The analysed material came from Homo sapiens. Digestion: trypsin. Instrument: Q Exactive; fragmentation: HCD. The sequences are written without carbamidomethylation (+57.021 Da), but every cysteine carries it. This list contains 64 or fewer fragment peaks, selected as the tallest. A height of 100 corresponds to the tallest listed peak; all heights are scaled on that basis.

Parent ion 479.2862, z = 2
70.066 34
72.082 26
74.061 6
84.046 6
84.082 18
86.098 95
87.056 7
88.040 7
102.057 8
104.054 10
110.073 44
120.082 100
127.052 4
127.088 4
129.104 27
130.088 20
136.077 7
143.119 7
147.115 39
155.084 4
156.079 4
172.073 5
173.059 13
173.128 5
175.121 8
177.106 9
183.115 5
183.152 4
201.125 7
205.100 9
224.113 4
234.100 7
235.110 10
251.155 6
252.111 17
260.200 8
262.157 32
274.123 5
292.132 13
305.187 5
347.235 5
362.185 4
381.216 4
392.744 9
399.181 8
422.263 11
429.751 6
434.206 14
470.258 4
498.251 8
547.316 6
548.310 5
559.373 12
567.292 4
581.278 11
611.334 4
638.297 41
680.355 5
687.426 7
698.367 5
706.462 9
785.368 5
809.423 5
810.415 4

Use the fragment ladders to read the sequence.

Converting the precursor at m/z 479.2862 (2+) to neutral mass gives 956.558 Da.

Series: y; read from: C-terminus; start: water plus a proton (19.018):
y1 147.115: +128.097 = K
y2 260.200: +113.085 = L/I
y3 347.235: +87.035 = S
y 706.462: +359.227 = a gap, left open
Difference between MH+ and the last y ion: 251.10 = a gap (could be H + N, in either order)

b ions, from the N-terminus, starting at a proton (1.007):
b 252.111: +251.104 = a gap (could be H + N, in either order)
b 399.181: +147.070 = F
b 498.251: +99.070 = V
b 611.334: +113.083 = L/I
b 698.367: +87.033 = S
Between the last b ion and the whole peptide (MH+ - H2O): 241.19 = a gap (could be K + L/I, in either order)

Sequence with mass gaps: [gap 251.104]FVLSLK. L = Leu or Ile.

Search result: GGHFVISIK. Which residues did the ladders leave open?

Gap 251.104 -> GGH (251.102)
Calculated mass 956.544 Da; observed 956.558 Da.

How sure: high, 99%
Marked peaks:
72.08  immonium V
84.08  immonium K-17
86.10  immonium L/I
87.06  a2
110.07  immonium H
120.08  immonium F
129.10  y1-18
130.09  y1-17
147.12  y1
173.13  int IS-28
183.12  int IS-18
201.13  int IS
224.11  a3
234.10  b3-18
252.11  b3
260.20  y2
347.24  y3
399.18  b4
422.26  y7^2
470.26  a5
498.25  b5
611.33  b6
680.36  b7-18
698.37  b7
706.46  y6